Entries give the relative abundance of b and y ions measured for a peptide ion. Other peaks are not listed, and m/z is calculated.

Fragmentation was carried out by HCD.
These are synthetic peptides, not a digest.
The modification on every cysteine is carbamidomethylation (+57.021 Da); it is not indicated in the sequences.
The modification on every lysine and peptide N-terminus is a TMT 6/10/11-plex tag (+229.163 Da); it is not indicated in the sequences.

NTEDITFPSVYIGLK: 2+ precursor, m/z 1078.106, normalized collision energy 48
344.213:350 = b1
376.276:280 = y1
445.261:150 = b2
489.360:60 = y2
546.381:140 = y3
574.303:170 = b3
659.465:50 = y4
689.330:999 = b4
802.414:130 = b5
822.529:30 = y5
903.462:80 = b6
1050.531:20 = b7

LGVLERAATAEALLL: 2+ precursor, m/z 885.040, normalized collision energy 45
132.102:80 = y1
245.186:190 = y2
343.254:450 = b1
400.276:619 = b2
484.808:30 = b7^2
499.344:999 = b3
520.327:60 = b8^2
570.851:180 = b9^2
606.369:280 = b10^2
612.428:729 = b4
670.890:929 = b11^2
706.409:150 = b12^2
741.471:430 = b5
762.951:30 = b13^2
897.572:50 = b6
1028.610:50 = y10
1140.694:60 = b9
1157.652:80 = y11
1211.731:50 = b10
1340.774:270 = b11
1411.811:40 = b12
1426.826:40 = y14

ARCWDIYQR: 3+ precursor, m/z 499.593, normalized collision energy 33
175.119:270 = y1
229.158:100 = b2^2
233.624:10 = y3^2
301.207:20 = b1
303.178:70 = y2
309.173:60 = b3^2
402.213:20 = b4^2
457.308:20 = b2
459.726:999 = b5^2
466.241:250 = y3
516.268:260 = b6^2
579.325:390 = y4
597.800:210 = b7^2
661.829:110 = b8^2
694.352:150 = y5
880.431:40 = y6
918.445:20 = b5
1031.529:20 = b6
1040.462:20 = y7
1194.593:10 = b7

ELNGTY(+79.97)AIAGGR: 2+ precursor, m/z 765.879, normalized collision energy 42
175.119:519 = y1
232.140:170 = y2
289.162:370 = y3
359.213:999 = b1
360.199:410 = y4
472.297:300 = b2
473.283:140 = y5
544.320:110 = y6
586.340:250 = b3
643.361:150 = b4
744.409:240 = b5
787.350:40 = y7
888.398:30 = y8
945.419:150 = y9
987.439:120 = b6
1058.476:150 = b7
1059.462:100 = y10
1171.560:30 = b8
1172.546:70 = y11
1242.597:10 = b9

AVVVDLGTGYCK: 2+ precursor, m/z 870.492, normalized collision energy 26
301.207:380 = b1
376.276:180 = y1
400.276:589 = b2
499.344:659 = b3
536.306:180 = y2
598.413:460 = b4
699.370:90 = y3
713.440:999 = b5
756.391:220 = y4
826.524:380 = b6
857.439:170 = y5
883.545:130 = b7
914.460:569 = y6
984.593:140 = b8
1027.544:799 = y7
1041.614:60 = b9
1142.571:490 = y8
1204.677:80 = b10
1241.640:440 = y9
1340.708:360 = y10
1364.708:50 = b11
1439.777:190 = y11

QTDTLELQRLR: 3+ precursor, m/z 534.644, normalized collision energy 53
175.119:719 = y1
286.685:20 = y4^2
288.203:200 = y2
343.227:50 = y5^2
358.229:500 = b1
407.748:20 = y6^2
459.276:180 = b2
514.814:20 = y8^2
572.363:20 = y4
574.303:999 = b3
675.351:210 = b4
788.435:40 = b5
917.478:30 = b6

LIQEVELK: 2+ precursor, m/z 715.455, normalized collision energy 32
343.254:999 = b1
376.276:519 = y1
456.338:709 = b2
489.360:500 = y2
584.397:370 = b3
618.402:420 = y3
713.440:500 = b4
717.471:450 = y4
812.508:350 = b5
846.513:370 = y5
941.551:500 = b6
974.572:689 = y6
1054.635:260 = b7
1087.656:719 = y7

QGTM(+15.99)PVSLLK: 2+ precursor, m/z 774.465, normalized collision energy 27
358.229:979 = b1
376.276:999 = y1
415.250:230 = b2
489.360:410 = y2
516.298:450 = b3
602.444:200 = y3
663.333:719 = b4
689.476:430 = y4
788.544:40 = y5
859.455:180 = b6
885.597:749 = y6
946.487:70 = b7
1032.632:80 = y7
1059.571:100 = b8
1133.680:50 = y8
1190.702:170 = y9